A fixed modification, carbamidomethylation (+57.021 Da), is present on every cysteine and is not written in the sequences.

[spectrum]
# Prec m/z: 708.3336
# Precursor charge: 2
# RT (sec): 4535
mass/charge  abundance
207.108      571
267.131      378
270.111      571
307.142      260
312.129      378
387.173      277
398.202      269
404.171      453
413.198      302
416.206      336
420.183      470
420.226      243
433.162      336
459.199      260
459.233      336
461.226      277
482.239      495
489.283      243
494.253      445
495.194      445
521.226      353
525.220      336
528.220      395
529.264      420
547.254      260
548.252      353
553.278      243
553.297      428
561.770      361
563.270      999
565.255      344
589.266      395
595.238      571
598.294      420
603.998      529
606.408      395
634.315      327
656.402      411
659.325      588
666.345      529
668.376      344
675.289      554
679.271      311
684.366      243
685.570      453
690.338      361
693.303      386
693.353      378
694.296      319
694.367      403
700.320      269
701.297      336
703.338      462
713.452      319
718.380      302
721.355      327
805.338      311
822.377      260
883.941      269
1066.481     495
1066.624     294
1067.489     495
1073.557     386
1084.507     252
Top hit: SAFNTLSFSELEA
Probability correct: 0.99
Other contenders: none in contention
Mods: none
Elemental formula: C63H94N14O23
Calculated mass: 1414.6616 Da
Precursor error: -6.3 ppm
Backbone bonds with an ion: 7 of 12
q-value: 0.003
Precursor neutral mass: 1414.653 Da
Fragment annotation: [(1066.481, "b10-H2O"), (1067.489, "b10-NH3"), (420.183, "b4"), (703.338, "b7-H2O"), (693.353, "a7"), (521.226, "b5"), (548.252, "y5"), (634.315, "b6"), (721.355, "b7"), (461.226, "y4"), (1084.507, "b10")]

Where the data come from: The protease used was trypsin.